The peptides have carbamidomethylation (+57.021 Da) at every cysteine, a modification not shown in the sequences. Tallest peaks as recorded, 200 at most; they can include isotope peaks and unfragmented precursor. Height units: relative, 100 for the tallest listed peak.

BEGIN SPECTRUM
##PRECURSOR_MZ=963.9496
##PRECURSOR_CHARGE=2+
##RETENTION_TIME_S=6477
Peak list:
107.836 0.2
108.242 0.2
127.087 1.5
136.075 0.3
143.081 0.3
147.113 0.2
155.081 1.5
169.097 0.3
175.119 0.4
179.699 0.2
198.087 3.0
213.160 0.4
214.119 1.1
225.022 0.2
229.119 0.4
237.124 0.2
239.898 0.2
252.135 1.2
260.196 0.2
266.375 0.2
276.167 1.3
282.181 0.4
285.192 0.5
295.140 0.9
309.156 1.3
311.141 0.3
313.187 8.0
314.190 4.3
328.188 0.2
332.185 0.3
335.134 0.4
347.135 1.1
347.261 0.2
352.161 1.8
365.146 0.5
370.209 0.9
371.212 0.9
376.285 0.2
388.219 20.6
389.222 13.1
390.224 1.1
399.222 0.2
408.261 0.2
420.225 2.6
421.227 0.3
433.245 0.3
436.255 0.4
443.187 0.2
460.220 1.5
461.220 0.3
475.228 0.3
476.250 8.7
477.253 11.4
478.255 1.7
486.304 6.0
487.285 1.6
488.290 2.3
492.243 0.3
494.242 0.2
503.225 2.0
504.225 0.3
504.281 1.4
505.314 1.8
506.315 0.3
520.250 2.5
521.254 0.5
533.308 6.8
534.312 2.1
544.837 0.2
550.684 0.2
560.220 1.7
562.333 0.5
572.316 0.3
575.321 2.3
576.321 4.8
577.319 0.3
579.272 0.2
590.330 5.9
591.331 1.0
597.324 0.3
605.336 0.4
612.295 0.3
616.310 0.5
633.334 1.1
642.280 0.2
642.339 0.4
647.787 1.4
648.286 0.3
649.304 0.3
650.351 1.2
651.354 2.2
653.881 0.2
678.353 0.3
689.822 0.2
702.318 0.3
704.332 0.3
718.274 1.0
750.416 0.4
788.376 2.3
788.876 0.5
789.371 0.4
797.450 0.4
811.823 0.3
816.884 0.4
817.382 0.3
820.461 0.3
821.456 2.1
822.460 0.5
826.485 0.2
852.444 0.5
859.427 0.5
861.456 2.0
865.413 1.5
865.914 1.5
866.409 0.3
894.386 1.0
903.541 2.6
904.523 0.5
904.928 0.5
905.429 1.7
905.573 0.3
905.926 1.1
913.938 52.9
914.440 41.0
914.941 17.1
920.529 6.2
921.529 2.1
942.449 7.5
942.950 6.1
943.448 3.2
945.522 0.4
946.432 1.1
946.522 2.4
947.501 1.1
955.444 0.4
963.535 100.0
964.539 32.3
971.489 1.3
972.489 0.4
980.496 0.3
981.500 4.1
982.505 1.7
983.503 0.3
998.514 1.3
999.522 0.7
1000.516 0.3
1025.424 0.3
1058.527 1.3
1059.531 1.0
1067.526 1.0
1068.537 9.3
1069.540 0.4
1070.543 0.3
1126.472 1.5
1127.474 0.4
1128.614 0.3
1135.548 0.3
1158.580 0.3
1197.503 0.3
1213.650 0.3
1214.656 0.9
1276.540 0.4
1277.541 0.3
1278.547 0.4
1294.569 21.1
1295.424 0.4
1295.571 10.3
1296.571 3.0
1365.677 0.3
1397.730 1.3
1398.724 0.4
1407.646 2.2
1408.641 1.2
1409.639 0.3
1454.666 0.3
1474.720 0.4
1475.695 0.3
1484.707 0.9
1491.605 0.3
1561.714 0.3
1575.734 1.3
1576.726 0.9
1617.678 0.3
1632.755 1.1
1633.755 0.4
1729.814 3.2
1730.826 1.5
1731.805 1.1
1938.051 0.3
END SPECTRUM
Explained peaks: 175.12 = y1 +R, 276.17 = y2 +T, 492.24 = y4 +SE, 579.27 = y5 +S, 894.39 = y8 +NNS, 1025.42 = y9 +M, 1126.47 = y10 +T, 1294.57 = y12 +PA, 647.79 = y12(2+), 1407.65 = y13 +L, 704.33 = y13(2+), 1575.73 = y15 +PA, 788.38 = y15(2+), 1632.76 = y16 +G, 816.88 = y16(2+), 1729.81 = y17 +P, 865.41 = y17(2+), 913.94 = y18(2+) +P, 198.09 = b2 +[+43.0058]-GP, 295.14 = b3 +P, 352.16 = b4 +G, 520.25 = b6 +PA, 633.33 = b7 +L, 904.93 = y18-H2O(2+), 905.43 = y18-NH3(2+), 605.34 = a7, 955.44 = parent-NH3(2+), 127.09 = internal-PG-CO, 155.08 = internal-PG, 169.10 = internal-PA, 252.14 = internal-PPG, 282.18 = internal-PAL, 420.23 = internal-PPGPA, 436.26 = internal-PGPAL, 533.31 = internal-PPGPAL, 421.23 = internal-PPGPA M+1, 521.25 = b6 M+1, 534.31 = internal-PPGPAL M+1, 648.29 = y12(2+) M+1, 788.88 = y15(2+) M+1, 789.37 = y15(2+) M+2, 817.38 = y16(2+) M+1, 865.91 = y17(2+) M+1, 866.41 = y17(2+) M+2, 905.93 = y18-NH3(2+) M+1, 914.44 = y18(2+) M+1, 914.94 = y18(2+) M+2, 1127.47 = y10 M+1, 1295.57 = y12 M+1, 1296.57 = y12 M+2, 1408.64 = y13 M+1, 1409.64 = y13 M+2, 1576.73 = y15 M+1, 1633.76 = y16 M+1, 1730.83 = y17 M+1
Peptide call: [+43.0058]-GPPGPALPATMNNSSSETR
Confidence: almost certain, 99%
Chemical formula: C78H127N25O30S
Matched intensity: 38%
Bonds covered: 13 of 18
Protein match: Condensin complex subunit 2 (NCAPH, Q15003)
Order taken from the database: P5-A6, P8-A9, N12-S14, S16-E17

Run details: Source species: Homo sapiens. Sample conditions: material: cells; strain: 143B.TK- and its rho0 derivative (mixed); method: SILAC labelling, Q Exactive; silac mix: rho0 cells versus parental 143B.TK- cells. Digestion: trypsin. Which fragmentation method? HCD.